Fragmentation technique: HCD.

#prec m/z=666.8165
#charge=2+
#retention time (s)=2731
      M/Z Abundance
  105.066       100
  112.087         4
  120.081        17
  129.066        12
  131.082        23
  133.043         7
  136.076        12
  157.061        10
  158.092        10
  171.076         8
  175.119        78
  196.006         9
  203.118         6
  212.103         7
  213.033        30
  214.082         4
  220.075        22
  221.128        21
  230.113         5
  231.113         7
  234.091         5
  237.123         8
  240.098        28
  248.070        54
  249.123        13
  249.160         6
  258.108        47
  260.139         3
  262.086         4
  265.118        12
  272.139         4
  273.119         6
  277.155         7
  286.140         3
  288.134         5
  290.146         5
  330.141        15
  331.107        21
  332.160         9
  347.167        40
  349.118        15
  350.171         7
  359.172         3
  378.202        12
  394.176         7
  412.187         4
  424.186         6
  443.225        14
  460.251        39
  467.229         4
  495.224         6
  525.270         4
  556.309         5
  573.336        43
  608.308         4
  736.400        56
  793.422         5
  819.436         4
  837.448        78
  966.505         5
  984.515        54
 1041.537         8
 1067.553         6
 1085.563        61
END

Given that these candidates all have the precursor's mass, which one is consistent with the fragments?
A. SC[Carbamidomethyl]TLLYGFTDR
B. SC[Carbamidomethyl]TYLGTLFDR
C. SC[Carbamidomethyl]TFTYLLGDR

SC[Carbamidomethyl]TFTYLLGDR, option C. For the b and y ions, the match counts are 6 for A, 6 for B and 11 for C.

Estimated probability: 0.99
Annotated peaks: immonium R-NH3 at 112.087, immonium F at 120.081, immonium C(cam) at 133.043, immonium Y at 136.076, y1-NH3 at 158.092, y1 at 175.119, a2 at 220.075, internal TF-CO at 221.128, internal TF-H2O at 231.113, internal C[Carbamidomethyl]T-CO at 234.091, internal TY-CO at 237.123, b2 at 248.070, internal TF at 249.123, internal YL-CO at 249.160, internal C[Carbamidomethyl]T at 262.086, internal TY at 265.118, y2-NH3 at 273.119, internal YL at 277.155, internal LGD at 286.140, y2 at 290.146, y3-NH3 at 330.141, b3-H2O at 331.107, internal TFT-H2O at 332.160, y3 at 347.167, b3 at 349.118, internal TFT at 350.171, internal TYL at 378.202, internal FTY-H2O at 394.176, internal FTY at 412.187, y4-NH3 at 443.225, y4 at 460.251, internal FTYL at 525.270, y5-NH3 at 556.309, y5 at 573.336, y6 at 736.400, y7-H2O at 819.436, y7 at 837.448, y8-H2O at 966.505, y8 at 984.515, y9-H2O at 1067.553, y9 at 1085.563